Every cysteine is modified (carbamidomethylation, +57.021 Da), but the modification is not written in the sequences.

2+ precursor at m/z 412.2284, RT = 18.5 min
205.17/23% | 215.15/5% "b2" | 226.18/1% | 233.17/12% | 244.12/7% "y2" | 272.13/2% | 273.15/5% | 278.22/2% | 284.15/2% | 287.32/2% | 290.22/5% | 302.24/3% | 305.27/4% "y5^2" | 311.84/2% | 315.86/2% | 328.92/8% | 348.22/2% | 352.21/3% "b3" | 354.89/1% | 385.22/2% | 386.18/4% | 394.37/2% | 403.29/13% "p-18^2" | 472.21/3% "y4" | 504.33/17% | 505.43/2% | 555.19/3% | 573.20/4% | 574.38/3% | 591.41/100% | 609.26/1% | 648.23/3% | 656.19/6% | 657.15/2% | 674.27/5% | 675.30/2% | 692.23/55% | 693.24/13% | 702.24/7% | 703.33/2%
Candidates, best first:
#1 TLHPMPK	0.85
Modifications: none; Precursor mass error: +0.1 ppm; Intensity explained: 10%; Backbone bonds with an ion: 3 of 6; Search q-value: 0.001; Protein: Coproporphyrinogen III oxidase (cgoX, P32397); Observed mass: 822.442 Da

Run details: This one is from Bacillus subtilis subsp. subtilis NCIB 3610 = ATCC 6051 = DSM 10. Proteins were subjected to digestion with trypsin. The data were collected using HCD fragmentation. The fragment scans are low resolution (about ±0.5 m/z).